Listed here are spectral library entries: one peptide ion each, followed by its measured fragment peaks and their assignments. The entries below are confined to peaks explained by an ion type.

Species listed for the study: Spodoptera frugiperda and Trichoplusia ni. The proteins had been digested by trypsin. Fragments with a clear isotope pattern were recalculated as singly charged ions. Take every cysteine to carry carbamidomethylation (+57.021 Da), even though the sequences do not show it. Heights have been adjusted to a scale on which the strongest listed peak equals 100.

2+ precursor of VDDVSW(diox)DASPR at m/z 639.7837
mz 187.108 intensity 28 a2
mz 215.103 intensity 11 b2
mz 272.172 intensity 8 y2
mz 330.132 intensity 53 b3
mz 359.204 intensity 11 y3
mz 430.240 intensity 13 y4
mz 545.270 intensity 14 y5
mz 763.340 intensity 26 y6
mz 850.369 intensity 100 y7
mz 949.433 intensity 9 y8
mz 1064.469 intensity 29 y9
mz 1179.493 intensity 34 y10
Confidence in the match: 0.90